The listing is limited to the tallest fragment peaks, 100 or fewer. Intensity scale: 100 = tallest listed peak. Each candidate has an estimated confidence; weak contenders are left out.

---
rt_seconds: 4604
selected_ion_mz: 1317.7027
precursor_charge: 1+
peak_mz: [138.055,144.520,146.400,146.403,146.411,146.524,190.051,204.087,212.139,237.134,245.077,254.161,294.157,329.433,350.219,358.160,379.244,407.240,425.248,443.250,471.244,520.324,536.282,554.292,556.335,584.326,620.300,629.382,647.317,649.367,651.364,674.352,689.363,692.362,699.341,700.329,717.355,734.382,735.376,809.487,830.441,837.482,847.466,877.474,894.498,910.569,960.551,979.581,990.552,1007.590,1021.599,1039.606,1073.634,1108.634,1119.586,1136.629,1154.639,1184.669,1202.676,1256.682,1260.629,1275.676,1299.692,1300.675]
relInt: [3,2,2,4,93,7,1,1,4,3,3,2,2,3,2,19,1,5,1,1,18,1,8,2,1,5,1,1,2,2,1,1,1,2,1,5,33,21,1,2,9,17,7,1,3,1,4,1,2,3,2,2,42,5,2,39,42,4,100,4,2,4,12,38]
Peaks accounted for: {"245.077": "b2", "254.161": "PR internal", "358.160": "b3", "443.250": "a4", "471.244": "b4", "556.335": "a5", "584.326": "b5", "620.300": "y5-NH3", "717.355": "y6-NH3", "734.382": "y6", "809.487": "a7", "830.441": "y7-NH3", "837.482": "b7", "847.466": "y7", "877.474": "b8-NH3", "894.498": "b8", "960.551": "y8", "990.552": "b9-NH3", "1007.590": "b9", "1073.634": "y9", "1108.634": "a10", "1136.629": "b10", "1184.669": "y10-H2O", "1202.676": "y10", "1299.692": "prec-H2O", "1300.675": "prec-NH3"}
Candidate sequences:
#1 DEIILPRGLEY - 99%
Mods: none
Chemical formula: C60H96N14O19
Mass error: -1.7 ppm
Bond coverage: 9 of 10
Source protein: Tumor necrosis factor receptor superfamily member 17 (TNFRSF17, Q02223)
Organism: Homo sapiens
Residues the ladder does not order: P6-R7

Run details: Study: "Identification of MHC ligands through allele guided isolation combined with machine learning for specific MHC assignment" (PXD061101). Derived from Homo sapiens. The peptides were measured without protease digestion. Fragmentation: HCD; instrument: Q Exactive.